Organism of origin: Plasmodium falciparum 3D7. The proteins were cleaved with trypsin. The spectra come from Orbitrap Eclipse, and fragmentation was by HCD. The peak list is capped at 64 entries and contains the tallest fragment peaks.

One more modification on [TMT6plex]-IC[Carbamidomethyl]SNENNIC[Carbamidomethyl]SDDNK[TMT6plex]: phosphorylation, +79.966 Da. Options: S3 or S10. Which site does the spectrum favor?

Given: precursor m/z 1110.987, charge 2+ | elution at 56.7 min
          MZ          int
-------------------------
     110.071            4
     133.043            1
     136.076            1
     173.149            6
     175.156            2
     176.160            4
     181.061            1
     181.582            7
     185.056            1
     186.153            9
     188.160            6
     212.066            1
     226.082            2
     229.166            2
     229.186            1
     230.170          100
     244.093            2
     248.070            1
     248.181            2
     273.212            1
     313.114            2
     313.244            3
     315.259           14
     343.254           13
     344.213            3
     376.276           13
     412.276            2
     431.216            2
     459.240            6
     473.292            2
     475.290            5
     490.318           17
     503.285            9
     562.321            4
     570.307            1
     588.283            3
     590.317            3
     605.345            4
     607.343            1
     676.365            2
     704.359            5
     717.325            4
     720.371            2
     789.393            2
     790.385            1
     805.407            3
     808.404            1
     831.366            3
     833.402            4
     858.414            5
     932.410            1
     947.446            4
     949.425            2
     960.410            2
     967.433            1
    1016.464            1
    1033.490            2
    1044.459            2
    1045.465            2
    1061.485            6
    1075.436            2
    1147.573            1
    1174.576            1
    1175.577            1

Putting the modification on S10 matches b4 at 704.359, b6 at 947.446 and b7 at 1061.485; putting it on S3 does not. Assigned site S10: [TMT6plex]-IC[Carbamidomethyl]SNENNIC[Carbamidomethyl]S[Phospho]DDNK[TMT6plex].

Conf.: near certain, 99%
Marked peaks: 133.043 (Imm-C(cam)), 230.170 (cleaved tag), 315.259 (a1), 343.254 (b1), 376.276 (y1), 473.292 (y2-NH3), 475.290 (a2), 490.318 (y2), 503.285 (b2), 562.321 (a3), 590.317 (b3), 605.345 (y3), 676.365 (a4), 704.359 (b4), 720.371 (y4), 789.393 (y5-H3PO4), 805.407 (a5), 833.402 (b5), 947.446 (b6), 949.425 (y6-H3PO4), 1033.490 (a7), 1044.459 (b7-NH3), 1061.485 (b7), 1174.576 (b8), 1175.577 (b8 13C)